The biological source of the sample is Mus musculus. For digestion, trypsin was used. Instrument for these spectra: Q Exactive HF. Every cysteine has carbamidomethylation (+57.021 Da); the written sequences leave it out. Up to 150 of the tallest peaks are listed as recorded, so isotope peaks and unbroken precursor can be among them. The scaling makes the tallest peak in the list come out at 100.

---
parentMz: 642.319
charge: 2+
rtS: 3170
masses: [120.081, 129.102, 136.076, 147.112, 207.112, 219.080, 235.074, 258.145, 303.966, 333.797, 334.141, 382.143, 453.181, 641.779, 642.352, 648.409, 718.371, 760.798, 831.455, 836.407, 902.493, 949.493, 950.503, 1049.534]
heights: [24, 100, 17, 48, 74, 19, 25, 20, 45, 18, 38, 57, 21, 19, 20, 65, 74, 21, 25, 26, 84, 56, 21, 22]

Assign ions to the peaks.
147.112 -> y1+ +K, 718.371 -> y6+, 831.455 -> y7+ +L, 902.493 -> y8+ +A, 1049.534 -> y9+ +M(+15.99), 382.143 -> b3+ +SFM(+15.99), 453.181 -> b4+ +A, 129.102 -> y1-H2O+, 258.145 -> y2-NH3+, 207.112 -> a2+, 219.080 -> internal-M(+15.99)A, 120.081 -> imm(F)

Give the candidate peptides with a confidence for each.
SFM(+15.99)ALSQDIQK
ID confidence: 0.99